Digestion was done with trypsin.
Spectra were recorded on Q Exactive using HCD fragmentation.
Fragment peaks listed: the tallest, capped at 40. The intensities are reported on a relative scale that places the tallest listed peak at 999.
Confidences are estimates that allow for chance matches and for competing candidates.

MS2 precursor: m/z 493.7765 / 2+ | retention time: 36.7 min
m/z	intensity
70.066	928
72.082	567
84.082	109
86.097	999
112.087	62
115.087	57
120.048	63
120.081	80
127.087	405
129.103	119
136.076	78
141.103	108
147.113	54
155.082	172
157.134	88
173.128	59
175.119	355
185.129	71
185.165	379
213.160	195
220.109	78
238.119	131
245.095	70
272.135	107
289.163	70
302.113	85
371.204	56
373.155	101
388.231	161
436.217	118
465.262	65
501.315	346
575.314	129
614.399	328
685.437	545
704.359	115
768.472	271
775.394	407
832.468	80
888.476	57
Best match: GPM[+15.9949]ALLVNR
How sure: 99%
PTMs: oxidation on M3
Formula: C42H75N13O12S
Calculated monoisotopic mass: 985.5379 Da
Precursor error: +0.6 ppm
Cleavages seen: 8 of 8
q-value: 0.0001
Neutral mass: 985.538 Da
Annotated peaks:
70.07  immonium P
72.08  immonium V
86.10  immonium L/I
112.09  immonium R-17
127.09  a(2)
155.08  b(2)
157.13  internal-AL-28
175.12  y(1)
185.13  internal-AL
185.17  internal-LV-28
213.16  internal-LV
238.12  b(3)-64
245.10  internal-PM[+15.9949]
272.14  y(2)-17
289.16  y(2)
371.20  y(3)-17
373.16  b(4)
388.23  y(3)
465.26  y(8)(2+)
501.32  y(4)
614.40  y(5)
685.44  y(6)
768.47  y(7)-64
832.47  y(7)